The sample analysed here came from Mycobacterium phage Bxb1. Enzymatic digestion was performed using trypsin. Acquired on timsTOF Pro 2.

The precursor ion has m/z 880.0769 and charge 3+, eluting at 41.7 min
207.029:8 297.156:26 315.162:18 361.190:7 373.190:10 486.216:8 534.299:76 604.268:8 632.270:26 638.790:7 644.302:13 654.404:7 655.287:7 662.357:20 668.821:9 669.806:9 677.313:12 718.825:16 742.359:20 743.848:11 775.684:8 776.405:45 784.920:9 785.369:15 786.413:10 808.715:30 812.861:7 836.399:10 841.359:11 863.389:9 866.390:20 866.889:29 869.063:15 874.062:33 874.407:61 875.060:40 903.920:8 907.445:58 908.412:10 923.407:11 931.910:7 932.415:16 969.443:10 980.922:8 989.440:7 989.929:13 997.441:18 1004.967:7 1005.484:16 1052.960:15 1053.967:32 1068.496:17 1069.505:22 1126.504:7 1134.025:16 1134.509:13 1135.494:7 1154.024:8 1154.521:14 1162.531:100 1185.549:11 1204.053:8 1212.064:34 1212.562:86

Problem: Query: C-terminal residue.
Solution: Arginine, R.

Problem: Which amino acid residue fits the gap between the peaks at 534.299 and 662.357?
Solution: Delta = 128.058; match: glutamine (Q) (residue mass 128.059).

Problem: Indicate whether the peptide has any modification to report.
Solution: No.

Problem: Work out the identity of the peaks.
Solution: y4 (534.299), y5 (662.357), y6 (776.405), y7 (907.445), y12++ (742.359), y14++ (903.920), y17++ (1068.496), y18++ (1134.025), y19++ (1162.531), y20++ (1212.064), b3 (315.162), b6 (632.270), b9 (969.443), b12++ (677.313), b15++ (866.390), b16++ (931.910), b18++ (1052.960), y19-NH3++ (1154.024), b3-H2O (297.156), b13-H2O++ (718.825), b16-NH3++ (923.407), precursor-H2O+++ (874.062), precursor-NH3+++ (874.407), b15++ isotope (866.889), y19-NH3++ isotope (1154.521), y20++ isotope (1212.562)

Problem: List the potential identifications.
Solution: NTVGMESLHWPTTNYMNQPYVR
ID confidence: 99%

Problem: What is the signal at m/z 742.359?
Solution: m/z 742.359 is identified as y12++, representing the last 12 residues (PTTNYMNQPYVR), charge 2+.

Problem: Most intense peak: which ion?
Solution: m/z 1162.531 = y19++; the last 19 residues (GMESLHWPTTNYMNQPYVR), charge 2+.

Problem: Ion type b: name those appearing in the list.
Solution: b3, b6, b9, b12, b15, b16 and b18.

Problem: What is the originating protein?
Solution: Minor tail protein (30, Q9B091), residues 268 to 289.